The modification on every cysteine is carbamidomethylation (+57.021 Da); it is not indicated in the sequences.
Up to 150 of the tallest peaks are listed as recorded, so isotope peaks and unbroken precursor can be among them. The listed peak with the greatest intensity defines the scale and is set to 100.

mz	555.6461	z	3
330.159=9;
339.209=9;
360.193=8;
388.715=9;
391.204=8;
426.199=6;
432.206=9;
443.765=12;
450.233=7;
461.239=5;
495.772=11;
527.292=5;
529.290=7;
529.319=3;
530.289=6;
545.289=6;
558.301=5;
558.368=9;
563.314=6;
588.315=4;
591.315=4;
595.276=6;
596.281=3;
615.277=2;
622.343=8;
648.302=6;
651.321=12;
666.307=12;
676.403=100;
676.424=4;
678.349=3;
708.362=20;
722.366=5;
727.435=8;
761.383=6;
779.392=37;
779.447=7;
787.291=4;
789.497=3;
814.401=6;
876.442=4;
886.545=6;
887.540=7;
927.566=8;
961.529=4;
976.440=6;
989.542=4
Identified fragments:
676.403 → y6
789.497 → y7 +I
886.545 → y8 +P
443.765 → y8²⁺
432.206 → b4
545.289 → b5 +I
708.362 → b6 +Y
779.392 → b7 +A
876.442 → b8 +P
989.542 → b9 +I
527.292 → b5-H2O
761.383 → b7-H2O
961.529 → a9
360.193 → int(PVY)
887.540 → y8+i
Interpretation: SKTDIYAPIPVYGLK
Confidence: high
Molecular formula: C79H125N17O22
Calculated monoisotopic mass: 1663.9185 Da
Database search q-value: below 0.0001
Protein: Aminopeptidase (Fjoh_4511, A5FBB6)
Position in protein: 490-504
Organism: Flavobacterium johnsoniae
Precursor neutral mass: 1663.916 Da

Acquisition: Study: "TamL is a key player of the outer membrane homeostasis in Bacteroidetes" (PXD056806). This one is from Flavobacterium johnsoniae. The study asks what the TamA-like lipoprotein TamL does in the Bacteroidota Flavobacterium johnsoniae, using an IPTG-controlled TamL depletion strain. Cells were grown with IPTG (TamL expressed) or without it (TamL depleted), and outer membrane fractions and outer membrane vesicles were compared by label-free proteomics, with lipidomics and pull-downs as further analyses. Recorded for this sample: medium: CYE medium. Digestion protease: trypsin. Mass spectrometer used: timsTOF Pro.